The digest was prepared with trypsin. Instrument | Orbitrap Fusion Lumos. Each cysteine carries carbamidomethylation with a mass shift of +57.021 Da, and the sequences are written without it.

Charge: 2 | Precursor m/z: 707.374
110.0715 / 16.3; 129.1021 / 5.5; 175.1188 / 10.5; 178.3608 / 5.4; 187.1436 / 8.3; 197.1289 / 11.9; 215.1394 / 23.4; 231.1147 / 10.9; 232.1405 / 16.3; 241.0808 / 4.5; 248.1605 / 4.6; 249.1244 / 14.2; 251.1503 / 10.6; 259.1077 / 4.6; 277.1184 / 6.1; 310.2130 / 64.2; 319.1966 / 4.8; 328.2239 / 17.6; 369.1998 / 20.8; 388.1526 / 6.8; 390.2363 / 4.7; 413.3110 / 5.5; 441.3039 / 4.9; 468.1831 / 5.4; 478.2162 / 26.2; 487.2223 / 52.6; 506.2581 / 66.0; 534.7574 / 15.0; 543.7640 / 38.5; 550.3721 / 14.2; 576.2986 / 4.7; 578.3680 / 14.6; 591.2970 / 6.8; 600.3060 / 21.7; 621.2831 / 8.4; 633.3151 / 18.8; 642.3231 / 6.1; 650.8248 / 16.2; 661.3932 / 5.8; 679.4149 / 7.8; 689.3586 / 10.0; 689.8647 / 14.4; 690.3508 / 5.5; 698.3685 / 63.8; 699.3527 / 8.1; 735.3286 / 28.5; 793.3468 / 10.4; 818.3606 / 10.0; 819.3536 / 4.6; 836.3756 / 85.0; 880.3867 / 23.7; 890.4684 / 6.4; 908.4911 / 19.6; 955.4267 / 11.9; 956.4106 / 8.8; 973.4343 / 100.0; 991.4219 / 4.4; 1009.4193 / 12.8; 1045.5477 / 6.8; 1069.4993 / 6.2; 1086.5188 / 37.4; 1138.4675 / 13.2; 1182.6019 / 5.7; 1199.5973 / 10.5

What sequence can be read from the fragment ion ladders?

For the precursor at m/z 707.374 in charge state 2+, the neutral mass is 1412.733 Da.

y series, read from the C-terminus, starting from water plus a proton (19.018):
y1 175.1188: +156.1010 = R
y2 232.1405: +57.0217 = G
y3 369.1998: +137.0593 = H
y4 506.2581: +137.0583 = H
y5 621.2831: +115.0250 = D
y6 735.3286: +114.0455 = N
y7 836.3756: +101.0470 = T
y8 973.4343: +137.0587 = H
y9 1086.5188: +113.0845 = L/I
y10 1199.5973: +113.0785 = L/I
Interval from the last y ion to the full peptide (MH+): 214.14 = a mass that would fit L/I + T

The b series goes from the N-terminus, and its starting value is a proton (1.007):
b2 215.1394: +214.1321 = a mass that would fit L/I + T
b3 328.2239: +113.0845 = L/I
b4 441.3039: +113.0800 = L/I
b5 578.3680: +137.0641 = H
b6 679.4149: +101.0469 = T
b8 908.4911: +229.0762 = a mass that would fit D + N
b9 1045.5477: +137.0566 = H
b10 1182.6019: +137.0542 = H
Whole peptide (MH+, less water) minus the last b ion: 213.13 = a mass that would fit G + R, or N + V

From these steps alone: [214.1321 Da]LLHTNDHHGR. Mass does not tell L from I, so L stands for either.

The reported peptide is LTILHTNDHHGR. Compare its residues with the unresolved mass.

214.1321: LT, 214.132 by calculation
Calculated mass 1412.727 Da; observed 1412.733 Da.

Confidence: 0.99
Assigned peaks:
y1: 175.1188
y2: 232.1405
y3: 369.1998
y4: 506.2581
y5: 621.2831
y6: 735.3286
y7: 836.3756
y8: 973.4343
y8 2+: 487.2223
y9: 1086.5188
y9 2+: 543.7640
y10: 1199.5973
y10 2+: 600.3060
y11 2+: 650.8248
b2: 215.1394
b3: 328.2239
b4: 441.3039
b5: 578.3680
b6: 679.4149
b8: 908.4911
b9: 1045.5477
b10: 1182.6019
y7-H2O: 818.3606
y7-NH3: 819.3536
y8-H2O: 955.4267
y8-NH3: 956.4106
y8-H2O 2+: 478.2162
y9-NH3: 1069.4993
y9-H2O 2+: 534.7574
y10-H2O 2+: 591.2970
b2-H2O: 197.1289
b3-H2O: 310.2130
b8-H2O: 890.4684
a2: 187.1436
a4: 413.3110
a5: 550.3721
prec-H2O 2+: 698.3685
LH internal: 251.1503
HTND internal: 468.1831
immonium H: 110.0715
Likely co-fragmented peptide: EFEESCGGEAATK/2 at m/z 707.79, with y2 248.1605, b2 277.1184, y3 319.1966, y4 390.2363, y6 576.2986, y8 793.3468, y9 880.3867, y10 1009.4193, y11 1138.4675